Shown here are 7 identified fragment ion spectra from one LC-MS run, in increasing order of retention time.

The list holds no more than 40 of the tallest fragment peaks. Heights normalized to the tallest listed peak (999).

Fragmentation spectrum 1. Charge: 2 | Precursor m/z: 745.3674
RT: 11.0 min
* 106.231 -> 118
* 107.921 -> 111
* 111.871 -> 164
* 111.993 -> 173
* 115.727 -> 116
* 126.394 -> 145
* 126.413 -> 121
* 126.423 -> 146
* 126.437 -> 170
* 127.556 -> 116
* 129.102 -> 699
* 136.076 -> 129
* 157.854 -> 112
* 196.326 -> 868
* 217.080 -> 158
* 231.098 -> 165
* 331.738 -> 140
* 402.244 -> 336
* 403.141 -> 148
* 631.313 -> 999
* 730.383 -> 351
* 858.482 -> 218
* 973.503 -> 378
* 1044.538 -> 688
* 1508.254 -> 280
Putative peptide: SGATEADKVGGDINR - 90%
Elemental formula: C59H100N20O25 | Calculated mass: 1488.7168 Da | Matched intensity: 44% | Cleavages seen: 6 of 14 | Order taken from the database: S1-E5, G10-D12, I13-R15
Peak identities:
* 106.231 -> 118 ?
* 107.921 -> 111 ?
* 111.871 -> 164 ?
* 111.993 -> 173 ?
* 115.727 -> 116 ?
* 126.394 -> 145 ?
* 126.413 -> 121 ?
* 126.423 -> 146 ?
* 126.437 -> 170 ?
* 127.556 -> 116 ?
* 129.102 -> 699 ?
* 136.076 -> 129 ?
* 157.854 -> 112 ?
* 196.326 -> 868 ?
* 217.080 -> 158 ?
* 231.098 -> 165 int. TE
* 331.738 -> 140 ?
* 402.244 -> 336 y3
* 403.141 -> 148 ?
* 631.313 -> 999 y6
* 730.383 -> 351 y7
* 858.482 -> 218 y8
* 973.503 -> 378 y9
* 1044.538 -> 688 y10
* 1508.254 -> 280 ?

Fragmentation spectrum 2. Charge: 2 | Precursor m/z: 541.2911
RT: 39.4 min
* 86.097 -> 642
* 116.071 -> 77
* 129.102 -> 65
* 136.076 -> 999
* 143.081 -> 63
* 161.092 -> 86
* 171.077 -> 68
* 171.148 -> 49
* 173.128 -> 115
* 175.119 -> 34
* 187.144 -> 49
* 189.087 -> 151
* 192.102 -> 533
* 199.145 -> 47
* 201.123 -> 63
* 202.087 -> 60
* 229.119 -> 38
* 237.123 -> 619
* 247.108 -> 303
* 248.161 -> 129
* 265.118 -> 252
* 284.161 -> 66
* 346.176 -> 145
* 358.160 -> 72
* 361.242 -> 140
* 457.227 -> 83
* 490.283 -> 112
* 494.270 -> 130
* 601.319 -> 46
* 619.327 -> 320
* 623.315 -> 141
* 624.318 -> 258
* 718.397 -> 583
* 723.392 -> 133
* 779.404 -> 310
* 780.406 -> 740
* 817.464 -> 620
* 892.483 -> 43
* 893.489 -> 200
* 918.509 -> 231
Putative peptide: YTVVEELTK - 99%
Elemental formula: C49H80N10O17 | Calculated mass: 1080.5703 Da | Matched intensity: 64% | Cleavages seen: 7 of 8 | Order taken from the database: T8-K9
Peak identities:
* 86.097 -> 642 Imm-L/I
* 116.071 -> 77 ?
* 129.102 -> 65 y1-18
* 136.076 -> 999 Imm-Y
* 143.081 -> 63 ?
* 161.092 -> 86 ?
* 171.077 -> 68 ?
* 171.148 -> 49 int. VV-28
* 173.128 -> 115 int. TV-28
* 175.119 -> 34 ?
* 187.144 -> 49 ?
* 189.087 -> 151 ?
* 192.102 -> 533 ?
* 199.145 -> 47 int. VV
* 201.123 -> 63 int. TV
* 202.087 -> 60 ?
* 229.119 -> 38 int. VE
* 237.123 -> 619 a2
* 247.108 -> 303 b2-18
* 248.161 -> 129 y2
* 265.118 -> 252 b2
* 284.161 -> 66 ?
* 346.176 -> 145 b3-18
* 358.160 -> 72 int. VEE
* 361.242 -> 140 y3
* 457.227 -> 83 int. VVEE
* 490.283 -> 112 y4
* 494.270 -> 130 ?
* 601.319 -> 46 y5-18
* 619.327 -> 320 y5
* 623.315 -> 141 ?
* 624.318 -> 258 ?
* 718.397 -> 583 y6
* 723.392 -> 133 ?
* 779.404 -> 310 ?
* 780.406 -> 740 ?
* 817.464 -> 620 y7
* 892.483 -> 43 ?
* 893.489 -> 200 ?
* 918.509 -> 231 y8

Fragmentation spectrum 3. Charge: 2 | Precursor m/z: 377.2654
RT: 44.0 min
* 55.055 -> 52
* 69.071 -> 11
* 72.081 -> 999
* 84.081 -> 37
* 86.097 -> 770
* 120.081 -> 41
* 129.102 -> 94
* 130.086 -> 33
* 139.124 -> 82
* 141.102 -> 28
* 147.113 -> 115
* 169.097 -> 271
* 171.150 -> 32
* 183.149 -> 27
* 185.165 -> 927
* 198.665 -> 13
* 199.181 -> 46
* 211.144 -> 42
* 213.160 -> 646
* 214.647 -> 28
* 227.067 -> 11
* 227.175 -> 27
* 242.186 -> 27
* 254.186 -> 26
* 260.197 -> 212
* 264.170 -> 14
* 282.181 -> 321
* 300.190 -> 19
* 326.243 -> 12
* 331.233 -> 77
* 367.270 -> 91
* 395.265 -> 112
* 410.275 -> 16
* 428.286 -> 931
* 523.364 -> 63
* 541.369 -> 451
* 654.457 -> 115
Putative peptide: VLIPAIK - 99%
Elemental formula: C37H68N8O8 | Calculated mass: 752.5160 Da | Matched intensity: 93% | Cleavages seen: 6 of 6 | Order taken from the database: none
Peak identities:
* 55.055 -> 52 ?
* 69.071 -> 11 ?
* 72.081 -> 999 Imm-V
* 84.081 -> 37 Imm-K-17
* 86.097 -> 770 Imm-L/I
* 120.081 -> 41 ?
* 129.102 -> 94 y1-18
* 130.086 -> 33 y1-17
* 139.124 -> 82 ?
* 141.102 -> 28 int. PA-28
* 147.113 -> 115 y1
* 169.097 -> 271 int. PA
* 171.150 -> 32 ?
* 183.149 -> 27 int. IP-28
* 185.165 -> 927 a2
* 198.665 -> 13 ?
* 199.181 -> 46 int. LI-28
* 211.144 -> 42 int. IP
* 213.160 -> 646 b2
* 214.647 -> 28 y4^2
* 227.067 -> 11 ?
* 227.175 -> 27 int. LI
* 242.186 -> 27 y2-18
* 254.186 -> 26 ?
* 260.197 -> 212 y2
* 264.170 -> 14 ?
* 282.181 -> 321 int. IPA
* 300.190 -> 19 ?
* 326.243 -> 12 b3
* 331.233 -> 77 y3
* 367.270 -> 91 ?
* 395.265 -> 112 int. LIPA
* 410.275 -> 16 y4-18
* 428.286 -> 931 y4
* 523.364 -> 63 ?
* 541.369 -> 451 y5
* 654.457 -> 115 y6

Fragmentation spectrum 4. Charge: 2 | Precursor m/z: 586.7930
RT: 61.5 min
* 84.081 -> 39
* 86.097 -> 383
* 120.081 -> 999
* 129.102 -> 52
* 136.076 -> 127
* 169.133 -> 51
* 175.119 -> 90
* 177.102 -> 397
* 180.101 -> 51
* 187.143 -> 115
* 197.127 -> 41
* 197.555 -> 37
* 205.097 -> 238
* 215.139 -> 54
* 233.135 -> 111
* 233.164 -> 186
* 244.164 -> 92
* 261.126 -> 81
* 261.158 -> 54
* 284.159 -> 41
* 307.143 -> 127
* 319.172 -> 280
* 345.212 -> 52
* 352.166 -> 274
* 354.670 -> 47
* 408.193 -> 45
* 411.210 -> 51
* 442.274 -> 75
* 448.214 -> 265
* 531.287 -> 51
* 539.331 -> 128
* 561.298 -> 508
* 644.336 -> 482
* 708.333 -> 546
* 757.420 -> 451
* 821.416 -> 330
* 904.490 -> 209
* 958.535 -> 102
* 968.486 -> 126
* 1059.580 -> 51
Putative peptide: GFFLM[Oxidation]IEGSR - 99%
Elemental formula: C53H81N13O15S | Calculated mass: 1171.5696 Da | Matched intensity: 81% | Cleavages seen: 7 of 9 | Order taken from the database: G1-F2, G8-S9
Peak identities:
* 84.081 -> 39 ?
* 86.097 -> 383 Imm-L/I
* 120.081 -> 999 Imm-F
* 129.102 -> 52 ?
* 136.076 -> 127 ?
* 169.133 -> 51 ?
* 175.119 -> 90 y1
* 177.102 -> 397 a2
* 180.101 -> 51 ?
* 187.143 -> 115 ?
* 197.127 -> 41 ?
* 197.555 -> 37 ?
* 205.097 -> 238 b2
* 215.139 -> 54 ?
* 233.135 -> 111 ?
* 233.164 -> 186 int. FL-28
* 244.164 -> 92 ?
* 261.126 -> 81 int. LM[Oxidation]
* 261.158 -> 54 int. FL
* 284.159 -> 41 ?
* 307.143 -> 127 ?
* 319.172 -> 280 y3
* 345.212 -> 52 ?
* 352.166 -> 274 b3
* 354.670 -> 47 y6^2
* 408.193 -> 45 int. FLM[Oxidation]
* 411.210 -> 51 y7^2
* 442.274 -> 75 ?
* 448.214 -> 265 y4
* 531.287 -> 51 ?
* 539.331 -> 128 ?
* 561.298 -> 508 y5
* 644.336 -> 482 y6-64
* 708.333 -> 546 y6
* 757.420 -> 451 y7-64
* 821.416 -> 330 y7
* 904.490 -> 209 y8-64
* 958.535 -> 102 ?
* 968.486 -> 126 y8
* 1059.580 -> 51 ?

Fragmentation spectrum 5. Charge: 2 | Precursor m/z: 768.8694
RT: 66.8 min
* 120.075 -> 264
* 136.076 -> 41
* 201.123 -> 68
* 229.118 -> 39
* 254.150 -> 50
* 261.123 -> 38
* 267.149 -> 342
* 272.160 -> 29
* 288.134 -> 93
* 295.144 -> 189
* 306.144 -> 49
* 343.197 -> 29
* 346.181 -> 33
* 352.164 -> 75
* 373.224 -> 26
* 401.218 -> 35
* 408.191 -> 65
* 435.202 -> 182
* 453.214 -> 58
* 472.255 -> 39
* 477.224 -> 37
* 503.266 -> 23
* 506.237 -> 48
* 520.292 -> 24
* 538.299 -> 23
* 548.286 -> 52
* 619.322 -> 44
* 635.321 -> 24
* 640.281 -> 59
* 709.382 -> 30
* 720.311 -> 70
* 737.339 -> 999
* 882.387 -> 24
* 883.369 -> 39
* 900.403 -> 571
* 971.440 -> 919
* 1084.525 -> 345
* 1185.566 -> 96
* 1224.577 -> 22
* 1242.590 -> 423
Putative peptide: FFGTIAYPYMNGR - 99%
Elemental formula: C73H101N17O18S | Calculated mass: 1535.7231 Da | Matched intensity: 87% | Cleavages seen: 9 of 12 | Order taken from the database: N11-R13
Peak identities:
* 120.075 -> 264 ?
* 136.076 -> 41 Imm-Y
* 201.123 -> 68 ?
* 229.118 -> 39 ?
* 254.150 -> 50 int. GTI-18
* 261.123 -> 38 int. YP
* 267.149 -> 342 a2
* 272.160 -> 29 int. GTI
* 288.134 -> 93 int. FGT-18
* 295.144 -> 189 b2
* 306.144 -> 49 int. FGT
* 343.197 -> 29 int. GTIA
* 346.181 -> 33 y3
* 352.164 -> 75 b3
* 373.224 -> 26 ?
* 401.218 -> 35 ?
* 408.191 -> 65 ?
* 435.202 -> 182 b4-18
* 453.214 -> 58 b4
* 472.255 -> 39 ?
* 477.224 -> 37 y4
* 503.266 -> 23 ?
* 506.237 -> 48 ?
* 520.292 -> 24 ?
* 538.299 -> 23 ?
* 548.286 -> 52 b5-18
* 619.322 -> 44 b6-18
* 635.321 -> 24 ?
* 640.281 -> 59 y5
* 709.382 -> 30 ?
* 720.311 -> 70 y6-17
* 737.339 -> 999 y6
* 882.387 -> 24 ?
* 883.369 -> 39 y7-17
* 900.403 -> 571 y7
* 971.440 -> 919 y8
* 1084.525 -> 345 y9
* 1185.566 -> 96 y10
* 1224.577 -> 22 y11-18
* 1242.590 -> 423 y11

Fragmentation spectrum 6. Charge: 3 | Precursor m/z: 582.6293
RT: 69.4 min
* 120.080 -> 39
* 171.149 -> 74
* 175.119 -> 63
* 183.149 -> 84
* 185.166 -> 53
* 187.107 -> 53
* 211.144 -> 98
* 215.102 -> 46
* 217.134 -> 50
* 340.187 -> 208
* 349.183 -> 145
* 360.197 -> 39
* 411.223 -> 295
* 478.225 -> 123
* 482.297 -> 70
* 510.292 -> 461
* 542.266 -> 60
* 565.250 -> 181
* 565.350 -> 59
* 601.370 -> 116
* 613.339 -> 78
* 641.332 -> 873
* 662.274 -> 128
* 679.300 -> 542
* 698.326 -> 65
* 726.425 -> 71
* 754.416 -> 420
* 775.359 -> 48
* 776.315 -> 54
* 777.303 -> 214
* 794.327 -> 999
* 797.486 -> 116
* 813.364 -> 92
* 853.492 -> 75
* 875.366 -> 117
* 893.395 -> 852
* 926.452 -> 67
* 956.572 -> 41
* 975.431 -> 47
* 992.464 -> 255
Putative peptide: PLEAVMIVVDNSESSR - 99%
Elemental formula: C73H124N20O27S | Calculated mass: 1744.8665 Da | Matched intensity: 84% | Cleavages seen: 12 of 15 | Order taken from the database: P1-L2, N11-S12
Peak identities:
* 120.080 -> 39 ?
* 171.149 -> 74 ?
* 175.119 -> 63 y1
* 183.149 -> 84 a2
* 185.166 -> 53 ?
* 187.107 -> 53 int. VD-28
* 211.144 -> 98 b2
* 215.102 -> 46 int. VD
* 217.134 -> 50 ?
* 340.187 -> 208 b3
* 349.183 -> 145 y3
* 360.197 -> 39 ?
* 411.223 -> 295 b4
* 478.225 -> 123 y4
* 482.297 -> 70 a5
* 510.292 -> 461 b5
* 542.266 -> 60 ?
* 565.250 -> 181 ?
* 565.350 -> 59 ?
* 601.370 -> 116 ?
* 613.339 -> 78 a6
* 641.332 -> 873 b6
* 662.274 -> 128 y6-17
* 679.300 -> 542 y6
* 698.326 -> 65 ?
* 726.425 -> 71 a7
* 754.416 -> 420 b7
* 775.359 -> 48 ?
* 776.315 -> 54 y7-18
* 777.303 -> 214 y7-17
* 794.327 -> 999 y7
* 797.486 -> 116 ?
* 813.364 -> 92 ?
* 853.492 -> 75 b8
* 875.366 -> 117 ?
* 893.395 -> 852 y8
* 926.452 -> 67 ?
* 956.572 -> 41 ?
* 975.431 -> 47 y9-17
* 992.464 -> 255 y9

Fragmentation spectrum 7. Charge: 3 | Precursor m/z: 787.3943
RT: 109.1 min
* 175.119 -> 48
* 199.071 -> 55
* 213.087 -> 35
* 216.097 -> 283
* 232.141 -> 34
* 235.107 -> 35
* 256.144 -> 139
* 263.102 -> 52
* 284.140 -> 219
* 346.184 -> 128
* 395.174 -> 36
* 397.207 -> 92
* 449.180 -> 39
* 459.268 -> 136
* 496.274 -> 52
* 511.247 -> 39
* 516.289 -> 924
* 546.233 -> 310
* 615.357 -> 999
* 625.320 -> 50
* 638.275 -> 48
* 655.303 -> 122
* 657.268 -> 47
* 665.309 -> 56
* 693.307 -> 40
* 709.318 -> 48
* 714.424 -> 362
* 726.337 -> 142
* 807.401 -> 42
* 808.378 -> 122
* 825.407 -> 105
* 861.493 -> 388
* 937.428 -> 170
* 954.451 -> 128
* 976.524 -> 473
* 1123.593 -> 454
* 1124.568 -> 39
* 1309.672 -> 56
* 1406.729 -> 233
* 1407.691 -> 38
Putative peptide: NTNPDLAVEPWFDFVVGINGR - 99%
Elemental formula: C108H158N28O32 | Calculated mass: 2359.1597 Da | Matched intensity: 96% | Cleavages seen: 16 of 20 | Order taken from the database: N1-T2, N3-L6
Peak identities:
* 175.119 -> 48 y1
* 199.071 -> 55 b2-17
* 213.087 -> 35 int. PD
* 216.097 -> 283 b2
* 232.141 -> 34 y2
* 235.107 -> 35 int. FD-28
* 256.144 -> 139 int. PW-28
* 263.102 -> 52 int. FD
* 284.140 -> 219 int. PW
* 346.184 -> 128 y3
* 395.174 -> 36 ?
* 397.207 -> 92 int. PDLA
* 449.180 -> 39 int. WFD
* 459.268 -> 136 y4
* 496.274 -> 52 int. PDLAV
* 511.247 -> 39 ?
* 516.289 -> 924 y5
* 546.233 -> 310 int. PWFD
* 615.357 -> 999 y6
* 625.320 -> 50 int. PDLAVE
* 638.275 -> 48 b6-17
* 655.303 -> 122 b6
* 657.268 -> 47 ?
* 665.309 -> 56 ?
* 693.307 -> 40 int. PWFDF
* 709.318 -> 48 b7-17
* 714.424 -> 362 y7
* 726.337 -> 142 b7
* 807.401 -> 42 b8-18
* 808.378 -> 122 b8-17
* 825.407 -> 105 b8
* 861.493 -> 388 y8
* 937.428 -> 170 b9-17
* 954.451 -> 128 b9
* 976.524 -> 473 y9
* 1123.593 -> 454 y10
* 1124.568 -> 39 ?
* 1309.672 -> 56 y11
* 1406.729 -> 233 y12
* 1407.691 -> 38 ?

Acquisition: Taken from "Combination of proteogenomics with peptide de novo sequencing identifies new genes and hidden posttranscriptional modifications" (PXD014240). Species of origin: Sordaria macrospora. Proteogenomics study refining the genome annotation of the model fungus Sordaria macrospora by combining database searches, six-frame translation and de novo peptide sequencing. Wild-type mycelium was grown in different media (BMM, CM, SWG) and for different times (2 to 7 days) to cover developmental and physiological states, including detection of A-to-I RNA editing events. Mycelium ground in liquid nitrogen, buffer extraction, ethanol precipitation, trypsin or GluC digestion; fractionated peptides on Ultimate 3000 nanoLC with Q Exactive HF, or unfractionated on Orbitrap Fusion Lumos for label-free quantification and PRM; PEAKS searches. Recorded for this sample: strain: R19027 (wild type); genotype: wild type; genome: PRJNA391581; material: mycelium; time: 7 days; medium: BMM liquid medium; method: trypsin digestion, pH 8. Enzyme: trypsin.